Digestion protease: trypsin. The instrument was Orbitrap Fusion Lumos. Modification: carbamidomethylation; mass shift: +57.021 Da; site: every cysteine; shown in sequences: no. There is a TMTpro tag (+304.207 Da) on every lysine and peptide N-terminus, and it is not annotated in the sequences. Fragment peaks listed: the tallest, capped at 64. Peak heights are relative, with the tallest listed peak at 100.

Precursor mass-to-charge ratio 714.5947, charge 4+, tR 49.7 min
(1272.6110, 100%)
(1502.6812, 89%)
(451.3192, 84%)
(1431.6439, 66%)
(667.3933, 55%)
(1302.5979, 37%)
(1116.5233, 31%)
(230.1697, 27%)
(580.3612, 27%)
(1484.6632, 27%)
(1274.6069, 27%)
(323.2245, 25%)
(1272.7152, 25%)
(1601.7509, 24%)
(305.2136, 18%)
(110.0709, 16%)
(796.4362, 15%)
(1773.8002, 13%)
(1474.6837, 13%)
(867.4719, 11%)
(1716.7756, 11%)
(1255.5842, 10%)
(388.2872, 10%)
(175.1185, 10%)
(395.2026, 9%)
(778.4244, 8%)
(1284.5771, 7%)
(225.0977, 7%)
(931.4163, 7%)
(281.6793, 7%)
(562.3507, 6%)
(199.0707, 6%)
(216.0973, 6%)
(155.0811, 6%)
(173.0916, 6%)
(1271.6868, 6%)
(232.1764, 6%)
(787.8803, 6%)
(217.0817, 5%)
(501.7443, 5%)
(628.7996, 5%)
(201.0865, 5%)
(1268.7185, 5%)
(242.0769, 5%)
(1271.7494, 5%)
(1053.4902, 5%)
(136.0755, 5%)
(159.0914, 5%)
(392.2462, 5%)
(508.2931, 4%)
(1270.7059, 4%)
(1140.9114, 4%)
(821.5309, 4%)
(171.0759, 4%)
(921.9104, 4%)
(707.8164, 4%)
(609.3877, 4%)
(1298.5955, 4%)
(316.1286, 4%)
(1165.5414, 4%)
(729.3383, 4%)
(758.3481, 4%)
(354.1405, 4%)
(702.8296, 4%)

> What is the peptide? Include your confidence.
HSESEQNWEAVDGSQAESEK - 0.99

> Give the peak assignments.
110.0709	imm(H)
159.0914	imm(W)
173.0916	EA-CO internal
199.0707	SE-H2O internal
201.0865	EA internal
216.0973	SQ internal
217.0817	SE internal
281.6793	y(2)-H2O(2+)
305.2136	cleaved tag
316.1286	WE internal
451.3192	y(1)
501.7443	b(6)(2+)
562.3507	y(2)-H2O
580.3612	y(2)
667.3933	y(3)
707.8164	b(9)-NH3(2+)
778.4244	y(4)-H2O
796.4362	y(4)
867.4719	y(5)
921.9104	b(14)-H2O(2+)
1116.5233	b(7)
1274.6069	a(8)
1302.5979	b(8)
1431.6439	b(9)
1474.6837	a(10)
1484.6632	b(10)-H2O
1502.6812	b(10)
1601.7509	b(11)
1716.7756	b(12)
1773.8002	b(13)

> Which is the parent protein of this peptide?
Cation-independent mannose-6-phosphate receptor (Igf2r, Q07113), residues 487 to 506.

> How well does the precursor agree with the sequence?
-0.2 ppm, based on a calculated m/z of 714.5948.

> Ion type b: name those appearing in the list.
b6, b7, b8, b9, b10, b11, b12 and b13.